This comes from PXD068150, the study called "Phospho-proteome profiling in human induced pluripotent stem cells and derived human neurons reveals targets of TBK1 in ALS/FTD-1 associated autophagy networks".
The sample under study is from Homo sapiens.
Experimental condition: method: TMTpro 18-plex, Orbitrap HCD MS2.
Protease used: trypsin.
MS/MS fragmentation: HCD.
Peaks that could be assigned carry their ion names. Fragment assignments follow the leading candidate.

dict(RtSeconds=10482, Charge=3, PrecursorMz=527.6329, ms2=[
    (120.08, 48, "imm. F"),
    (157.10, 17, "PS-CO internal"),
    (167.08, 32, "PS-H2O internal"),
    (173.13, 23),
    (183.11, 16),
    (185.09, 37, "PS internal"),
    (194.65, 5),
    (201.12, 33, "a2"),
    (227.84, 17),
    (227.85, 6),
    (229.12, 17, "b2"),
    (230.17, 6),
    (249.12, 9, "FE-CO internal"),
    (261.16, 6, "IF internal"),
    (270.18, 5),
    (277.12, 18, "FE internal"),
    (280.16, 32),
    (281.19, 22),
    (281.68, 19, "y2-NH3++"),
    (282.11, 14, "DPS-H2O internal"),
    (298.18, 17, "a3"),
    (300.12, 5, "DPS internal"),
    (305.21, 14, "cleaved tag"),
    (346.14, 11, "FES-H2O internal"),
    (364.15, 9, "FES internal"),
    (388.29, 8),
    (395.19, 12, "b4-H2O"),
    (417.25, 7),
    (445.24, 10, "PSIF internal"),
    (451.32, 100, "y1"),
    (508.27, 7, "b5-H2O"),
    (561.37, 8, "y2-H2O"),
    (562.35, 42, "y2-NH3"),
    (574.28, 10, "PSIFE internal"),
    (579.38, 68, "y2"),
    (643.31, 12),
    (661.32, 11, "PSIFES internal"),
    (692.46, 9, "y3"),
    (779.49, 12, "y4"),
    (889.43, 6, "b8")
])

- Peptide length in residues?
  It has 11 residues.

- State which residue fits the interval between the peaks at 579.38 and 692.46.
  The step is 113.08; leucine or isoleucine (L/I) has residue mass 113.08 and matches it.

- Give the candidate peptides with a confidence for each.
  LDPSIFESLQK(+304.21)
Posterior probability: 99%
Alternatives: nothing close

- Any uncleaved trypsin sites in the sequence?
  It has none.

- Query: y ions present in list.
  y1, y2, y3 and y4.

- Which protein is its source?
  RuvB-like 1 (RUVBL1, Q9Y265), residues 172 to 182.